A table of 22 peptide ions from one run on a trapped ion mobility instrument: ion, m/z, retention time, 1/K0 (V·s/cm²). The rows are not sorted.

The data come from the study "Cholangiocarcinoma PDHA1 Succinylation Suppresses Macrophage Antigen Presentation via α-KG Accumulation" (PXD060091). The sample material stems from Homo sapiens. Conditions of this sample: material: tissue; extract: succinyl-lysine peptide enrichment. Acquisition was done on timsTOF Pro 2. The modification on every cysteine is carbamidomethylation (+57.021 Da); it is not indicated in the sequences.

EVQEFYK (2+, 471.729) RT 14.6 min; 1/K0 = 0.805
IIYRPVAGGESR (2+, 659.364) RT 12.2 min; 1/K0 = 0.963
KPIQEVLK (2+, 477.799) RT 11.2 min; 1/K0 = 0.812
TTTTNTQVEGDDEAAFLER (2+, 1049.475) RT 28.8 min; 1/K0 = 1.171
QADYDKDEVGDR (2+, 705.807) RT 6.3 min; 1/K0 = 0.961
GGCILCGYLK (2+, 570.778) RT 33.1 min; 1/K0 = 0.897
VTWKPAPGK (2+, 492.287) RT 9.4 min; 1/K0 = 0.830
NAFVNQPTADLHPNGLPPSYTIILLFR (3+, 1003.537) RT 58.5 min; 1/K0 = 1.080
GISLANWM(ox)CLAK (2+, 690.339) RT 43.8 min; 1/K0 = 0.984
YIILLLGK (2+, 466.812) RT 48.3 min; 1/K0 = 0.832
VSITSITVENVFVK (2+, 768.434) RT 49.4 min; 1/K0 = 1.031
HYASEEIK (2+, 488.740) RT 5.9 min; 1/K0 = 0.857
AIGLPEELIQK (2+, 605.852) RT 39.5 min; 1/K0 = 0.917
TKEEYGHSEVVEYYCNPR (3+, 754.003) RT 16.4 min; 1/K0 = 0.921
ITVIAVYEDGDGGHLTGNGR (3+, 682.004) RT 31.9 min; 1/K0 = 0.926
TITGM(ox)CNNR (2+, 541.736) RT 5.5 min; 1/K0 = 0.848
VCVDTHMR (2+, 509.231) RT 8.4 min; 1/K0 = 0.846
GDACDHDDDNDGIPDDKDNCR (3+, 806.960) RT 6.7 min; 1/K0 = 0.924
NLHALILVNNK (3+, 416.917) RT 26.7 min; 1/K0 = 0.750
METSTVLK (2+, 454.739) RT 13.1 min; 1/K0 = 0.798
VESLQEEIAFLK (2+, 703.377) RT 46.6 min; 1/K0 = 0.993
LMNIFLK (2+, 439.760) RT 40.8 min; 1/K0 = 0.802